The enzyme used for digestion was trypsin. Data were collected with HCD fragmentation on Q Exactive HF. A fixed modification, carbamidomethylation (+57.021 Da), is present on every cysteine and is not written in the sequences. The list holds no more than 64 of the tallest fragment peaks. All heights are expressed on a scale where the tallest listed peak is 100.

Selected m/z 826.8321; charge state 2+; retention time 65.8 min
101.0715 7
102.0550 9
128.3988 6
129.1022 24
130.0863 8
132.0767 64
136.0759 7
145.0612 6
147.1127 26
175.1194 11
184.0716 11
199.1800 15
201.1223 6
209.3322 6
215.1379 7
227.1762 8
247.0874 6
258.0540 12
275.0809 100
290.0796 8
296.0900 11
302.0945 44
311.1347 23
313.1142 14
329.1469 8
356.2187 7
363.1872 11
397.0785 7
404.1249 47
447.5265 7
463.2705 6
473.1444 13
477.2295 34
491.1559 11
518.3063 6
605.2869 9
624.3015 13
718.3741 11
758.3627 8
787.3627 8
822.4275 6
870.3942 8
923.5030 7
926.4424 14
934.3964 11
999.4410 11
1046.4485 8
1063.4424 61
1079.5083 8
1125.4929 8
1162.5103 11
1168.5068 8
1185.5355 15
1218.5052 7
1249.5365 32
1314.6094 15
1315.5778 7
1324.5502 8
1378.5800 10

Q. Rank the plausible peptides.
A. NCESVEM(+15.99)YFNSEK 0.99

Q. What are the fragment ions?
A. 102.0550 = immonium E, 129.1022 = y1-18, 130.0863 = y1-17, 136.0759 = immonium Y, 147.1127 = y1, 247.0874 = a2, 258.0540 = b2-17, 275.0809 = b2, 290.0796 = internal CE, 363.1872 = y3, 404.1249 = b3, 473.1444 = b4-18, 477.2295 = y4, 491.1559 = b4, 624.3015 = y5, 787.3627 = y6, 870.3942 = y7-64, 934.3964 = y7, 999.4410 = y8-64, 1063.4424 = y8, 1162.5103 = y9, 1185.5355 = y10-64, 1249.5365 = y10, 1378.5800 = y11

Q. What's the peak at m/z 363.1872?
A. Identity of m/z 363.1872: y3 - the last 3 residues (SEK), charge 1+.

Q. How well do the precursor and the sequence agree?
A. The calculated value is m/z 826.8320, and the resulting error is +0.1 ppm.

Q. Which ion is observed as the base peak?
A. m/z 275.0809: b2, the first 2 residues (NC), charge 1+.

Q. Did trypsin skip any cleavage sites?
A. Zero missed sites.